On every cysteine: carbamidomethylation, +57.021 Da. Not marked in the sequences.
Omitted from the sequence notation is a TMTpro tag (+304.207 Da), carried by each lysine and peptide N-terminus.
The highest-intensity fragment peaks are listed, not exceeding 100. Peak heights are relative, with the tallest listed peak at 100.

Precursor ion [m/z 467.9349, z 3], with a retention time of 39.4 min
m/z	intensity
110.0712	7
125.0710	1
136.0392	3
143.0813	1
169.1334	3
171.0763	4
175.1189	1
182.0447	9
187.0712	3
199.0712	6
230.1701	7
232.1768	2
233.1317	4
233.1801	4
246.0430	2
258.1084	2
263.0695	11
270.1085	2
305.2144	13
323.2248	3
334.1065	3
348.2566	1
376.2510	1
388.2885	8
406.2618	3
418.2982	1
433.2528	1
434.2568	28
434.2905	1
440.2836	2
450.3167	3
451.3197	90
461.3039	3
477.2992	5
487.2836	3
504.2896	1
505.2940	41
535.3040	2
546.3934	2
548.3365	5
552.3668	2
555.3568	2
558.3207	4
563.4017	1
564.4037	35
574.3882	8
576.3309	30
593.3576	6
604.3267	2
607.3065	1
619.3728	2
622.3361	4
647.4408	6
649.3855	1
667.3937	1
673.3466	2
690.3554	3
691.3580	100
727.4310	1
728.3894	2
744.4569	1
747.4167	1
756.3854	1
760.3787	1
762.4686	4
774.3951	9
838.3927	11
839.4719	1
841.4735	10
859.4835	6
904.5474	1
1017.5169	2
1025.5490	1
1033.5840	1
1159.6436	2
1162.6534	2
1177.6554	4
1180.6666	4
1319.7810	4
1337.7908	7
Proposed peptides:
#1 EAADM[Oxidation]LK (99%)
Chemical formula: C48[13C]14H106N10[15N]4O19S; Theoretical neutral mass: 1400.7830 Da; Intensity explained: 71%; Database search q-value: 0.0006; Neutral mass: 1400.783 Da
Annotated peaks:
internal AA	143.08
internal AD	187.07
internal AAD	258.11
internal DM[Oxidation]	263.07
whole tag	305.21
internal ADM[Oxidation]	334.11
a1	406.26
b1	434.26
y1-NH3	434.29
y1	451.32
a2	477.30
b2-H2O	487.28
b2	505.29
y2-H2O	546.39
a3	548.34
b3-H2O	558.32
y2	564.40
b3	576.33
y3-CH4SO	647.44
b4-H2O	673.35
b4	691.36
y4-CH4SO	762.47
b5-CH4SO	774.40
b5	838.39
y6-CH4SO	904.55

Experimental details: Sample from Rattus norvegicus. Sample details: material: hippocampus; time: aged (70 weeks old at start); tmt mix: ethanol gavage and water gavage rats; fraction: 19. Protease: trypsin. The instrument used was Q Exactive HF.